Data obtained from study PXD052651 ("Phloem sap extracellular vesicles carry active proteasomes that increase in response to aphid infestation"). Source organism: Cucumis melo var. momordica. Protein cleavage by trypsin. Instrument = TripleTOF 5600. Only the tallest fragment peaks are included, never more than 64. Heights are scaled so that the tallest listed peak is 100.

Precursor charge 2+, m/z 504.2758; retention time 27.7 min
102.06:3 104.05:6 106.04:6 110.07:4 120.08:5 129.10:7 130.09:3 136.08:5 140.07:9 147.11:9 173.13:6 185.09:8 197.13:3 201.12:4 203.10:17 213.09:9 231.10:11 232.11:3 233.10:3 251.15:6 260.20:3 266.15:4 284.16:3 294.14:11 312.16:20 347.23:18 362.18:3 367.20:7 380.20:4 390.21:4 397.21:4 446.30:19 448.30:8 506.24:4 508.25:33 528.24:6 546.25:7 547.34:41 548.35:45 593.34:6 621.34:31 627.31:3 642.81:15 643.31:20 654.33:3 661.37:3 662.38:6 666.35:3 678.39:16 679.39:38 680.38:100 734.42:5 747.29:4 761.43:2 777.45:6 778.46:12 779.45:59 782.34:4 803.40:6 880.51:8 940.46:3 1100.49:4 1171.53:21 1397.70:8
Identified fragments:
y1 147.11
y2 260.20
y3 347.23
y4 446.30
y5 547.34
y6 678.39
y7 777.45
b2 231.10
y1-H2O 129.10
b2-H2O 213.09
b3-H2O 312.16
b6-H2O 643.31
a1 102.06
a2 203.10
Imm-M 104.05
Peptide candidates:
  ETVMTVSLK: 0.99
Mods: none | Precursor error: +0.2 ppm | Share of listed intensity explained: 27% | Backbone bonds with an ion: 7 of 8 | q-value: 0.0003 | From protein: Agglutinin domain-containing protein (E5676_scaffold266G001170, A0A5A7TF97) | Residues: 329-337 | Protein's organism: Cucumis melo | Order not fixed by the main ion series: E1-T2
Further peaks fit a co-eluting peptide: HLEQLLLAC(cam)HHYINEK, 4+, precursor 505.26. Ions: b2 251.15, b4 508.25, b5 621.34, y5 666.35, b6 734.42, y6 803.40, y7 940.46, y8 1100.49, y9 1171.53, y11 1397.70